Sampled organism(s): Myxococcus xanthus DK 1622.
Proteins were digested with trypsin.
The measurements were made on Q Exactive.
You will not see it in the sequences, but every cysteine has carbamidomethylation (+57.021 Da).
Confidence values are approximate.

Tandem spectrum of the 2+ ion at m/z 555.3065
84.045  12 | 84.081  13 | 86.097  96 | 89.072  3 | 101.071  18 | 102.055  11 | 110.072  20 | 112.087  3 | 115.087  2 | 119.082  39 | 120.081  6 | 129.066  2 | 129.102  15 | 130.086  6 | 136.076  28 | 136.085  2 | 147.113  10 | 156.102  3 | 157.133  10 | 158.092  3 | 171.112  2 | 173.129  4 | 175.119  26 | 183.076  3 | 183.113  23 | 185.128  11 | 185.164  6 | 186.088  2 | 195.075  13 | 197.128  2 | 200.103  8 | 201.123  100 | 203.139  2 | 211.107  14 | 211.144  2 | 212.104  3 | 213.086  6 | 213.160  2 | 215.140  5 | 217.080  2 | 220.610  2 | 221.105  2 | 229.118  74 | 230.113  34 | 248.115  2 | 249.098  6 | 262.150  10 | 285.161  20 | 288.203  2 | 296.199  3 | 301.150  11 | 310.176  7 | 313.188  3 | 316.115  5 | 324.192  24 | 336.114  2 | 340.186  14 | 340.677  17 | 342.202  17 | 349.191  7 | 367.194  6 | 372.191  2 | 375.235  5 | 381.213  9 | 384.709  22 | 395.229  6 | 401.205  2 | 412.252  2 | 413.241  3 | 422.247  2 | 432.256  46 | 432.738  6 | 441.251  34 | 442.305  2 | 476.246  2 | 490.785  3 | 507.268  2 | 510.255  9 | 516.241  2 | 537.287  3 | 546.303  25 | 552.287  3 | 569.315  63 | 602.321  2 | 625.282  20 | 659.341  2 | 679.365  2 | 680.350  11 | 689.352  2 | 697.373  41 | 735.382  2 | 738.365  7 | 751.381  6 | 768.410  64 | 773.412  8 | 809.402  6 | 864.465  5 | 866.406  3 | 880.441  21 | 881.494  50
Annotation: 84.05 (E-H2O immonium) | 86.10 (L/I immonium) | 101.07 (Q immonium) | 102.06 (a1) | 110.07 (H immonium) | 112.09 (R-NH3 immonium) | 157.13 (LA-CO internal) | 158.09 (y1-NH3) | 171.11 (GL internal) | 175.12 (y1) | 185.13 (LA internal) | 185.16 (VL-CO internal) | 200.10 (AQ internal) | 201.12 (a2) | 211.11 (b2-H2O) | 213.16 (VL internal) | 229.12 (b2) | 262.15 (y2) | 285.16 (y5^2) | 313.19 (LAQ internal) | 324.19 (b3-H2O) | 340.19 (y6-H2O^2) | 340.68 (y6-NH3^2) | 342.20 (b3) | 349.19 (y6^2) | 375.24 (y3) | 384.71 (y7^2) | 395.23 (b4-H2O) | 412.25 (VLAQ internal) | 413.24 (b4) | 432.26 (y4) | 432.74 (y8-NH3^2) | 441.25 (y8^2) | 490.79 (y9^2) | 546.30 (precursor-H2O^2) | 552.29 (y5-NH3) | 569.32 (y5) | 679.37 (y6-H2O) | 680.35 (y6-NH3) | 697.37 (y6) | 735.38 (b7) | 751.38 (y7-NH3) | 768.41 (y7) | 864.47 (y8-NH3) | 881.49 (y8)
Best candidate: EVLAQHGLSR, 0.99
Molecular formula: C47H80N16O15
Matched intensity: 71%
Bond coverage: 9 of 9
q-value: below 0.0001
Stretches of unproven order: none